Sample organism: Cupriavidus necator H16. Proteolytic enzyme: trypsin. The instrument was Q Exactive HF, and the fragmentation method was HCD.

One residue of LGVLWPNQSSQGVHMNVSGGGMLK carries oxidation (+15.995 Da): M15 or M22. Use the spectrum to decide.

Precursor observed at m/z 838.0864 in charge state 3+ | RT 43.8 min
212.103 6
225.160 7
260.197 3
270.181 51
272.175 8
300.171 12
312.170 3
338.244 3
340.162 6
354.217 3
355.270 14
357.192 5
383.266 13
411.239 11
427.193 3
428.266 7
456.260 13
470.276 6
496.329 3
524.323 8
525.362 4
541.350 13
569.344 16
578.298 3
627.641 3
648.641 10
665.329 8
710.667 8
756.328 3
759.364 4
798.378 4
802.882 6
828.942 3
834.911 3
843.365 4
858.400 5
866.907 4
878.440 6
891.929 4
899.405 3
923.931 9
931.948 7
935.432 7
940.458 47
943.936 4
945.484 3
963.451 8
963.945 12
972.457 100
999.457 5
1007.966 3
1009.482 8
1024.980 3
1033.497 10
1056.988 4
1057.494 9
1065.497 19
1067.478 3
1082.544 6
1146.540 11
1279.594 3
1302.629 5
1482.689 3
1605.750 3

M22 is the site: LGVLWPNQSSQGVHMNVSGGGM[Oxidation]LK. Looking at y6 at 578.298, y7 at 665.329 and y9 at 878.440, the match is with M22, not with M15.

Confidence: almost certain, 99%
Fragment annotation:
m/z 212.10: PN internal
m/z 260.20: y2
m/z 270.18: b3
m/z 272.18: LW-CO internal
m/z 300.17: LW internal
m/z 340.16: PNQ internal
m/z 355.27: a4
m/z 383.27: b4
m/z 427.19: PNQS internal
m/z 456.26: GVLW internal
m/z 541.35: a5
m/z 569.34: b5
m/z 578.30: y6
m/z 665.33: y7
m/z 759.36: y15(2+)
m/z 802.88: y16(2+)
m/z 834.91: y17-CH4SO(2+)
m/z 858.40: y17-NH3(2+)
m/z 866.91: y17(2+)
m/z 878.44: y9
m/z 891.93: y18-CH4SO(2+)
m/z 923.93: y18(2+)
m/z 940.46: y19-CH4SO(2+)
m/z 945.48: y10-CH4SO
m/z 963.45: y19-H2O(2+)
m/z 963.95: y19-NH3(2+)
m/z 972.46: y19(2+)
m/z 1009.48: y10
m/z 1033.50: y20-CH4SO(2+)
m/z 1056.99: y20-NH3(2+)
m/z 1057.49: y20-NH3(2+) isotope
m/z 1065.50: y20(2+)
m/z 1082.54: y11-CH4SO
m/z 1146.54: y11
m/z 1302.63: y13